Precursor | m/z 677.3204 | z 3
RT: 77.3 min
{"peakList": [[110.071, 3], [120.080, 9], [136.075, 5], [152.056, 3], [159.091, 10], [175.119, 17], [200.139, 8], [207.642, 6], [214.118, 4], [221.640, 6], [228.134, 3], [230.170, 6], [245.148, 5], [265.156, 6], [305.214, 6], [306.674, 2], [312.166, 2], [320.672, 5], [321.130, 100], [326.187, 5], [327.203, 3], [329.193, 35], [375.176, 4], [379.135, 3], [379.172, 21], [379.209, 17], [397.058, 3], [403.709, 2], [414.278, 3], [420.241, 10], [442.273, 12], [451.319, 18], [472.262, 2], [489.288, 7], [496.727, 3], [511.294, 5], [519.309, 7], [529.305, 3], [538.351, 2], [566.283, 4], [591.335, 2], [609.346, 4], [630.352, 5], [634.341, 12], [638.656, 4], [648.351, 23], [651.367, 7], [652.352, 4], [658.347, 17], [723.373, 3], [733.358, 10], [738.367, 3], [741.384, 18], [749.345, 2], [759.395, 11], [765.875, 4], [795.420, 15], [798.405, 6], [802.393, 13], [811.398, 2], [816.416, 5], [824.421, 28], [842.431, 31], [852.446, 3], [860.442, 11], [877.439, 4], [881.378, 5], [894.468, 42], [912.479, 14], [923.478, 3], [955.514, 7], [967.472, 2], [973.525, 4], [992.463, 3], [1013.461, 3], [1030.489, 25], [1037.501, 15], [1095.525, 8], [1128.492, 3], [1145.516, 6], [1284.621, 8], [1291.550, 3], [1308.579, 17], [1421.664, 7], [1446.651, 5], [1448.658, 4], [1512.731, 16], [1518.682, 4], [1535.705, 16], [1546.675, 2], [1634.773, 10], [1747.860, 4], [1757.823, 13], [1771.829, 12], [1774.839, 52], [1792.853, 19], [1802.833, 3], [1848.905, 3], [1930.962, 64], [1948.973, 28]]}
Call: [TMTpro]-DVEFQDGWPRS[Phospho]PGR
Assignment confidence: confident, 99%
Also possible: none
Calculated mass: 2028.9379 Da | Precursor mass error: +0.7 ppm | Explained intensity: 23% | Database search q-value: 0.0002 | Source protein: Signal-induced proliferation-associated 1-like protein 3 (Sipa1l3, G3X9J0) | Position in protein: 142-155 | Species: Mus musculus
Labelled peaks: 175.119 y1, 329.193 y3, 749.345 y6, 375.176 y6^2, 496.727 y8^2, 420.241 b1, 519.309 b2, 648.351 b3, 795.420 b4, 923.478 b5, 1095.525 b7, 312.166 y3-NH3, 651.367 y6-H3PO4, 326.187 y6-H3PO4^2, 894.468 y8-H3PO4, 1284.621 y11-H3PO4, 1512.731 y13-H3PO4, 802.393 b11-H3PO4^2, 120.080 F immonium, 159.091 W immonium, 305.214 tag ion

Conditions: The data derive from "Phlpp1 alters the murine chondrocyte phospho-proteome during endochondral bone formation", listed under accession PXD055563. The sample was sourced from Mus musculus. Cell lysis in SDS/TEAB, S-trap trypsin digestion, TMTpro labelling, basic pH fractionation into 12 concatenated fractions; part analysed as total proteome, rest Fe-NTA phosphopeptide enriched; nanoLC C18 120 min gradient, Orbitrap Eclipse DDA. Recorded for this sample: material: chondrocytes; extract: phosphopeptide enriched (Fe-NTA); fraction: 01. Digestion enzyme: trypsin.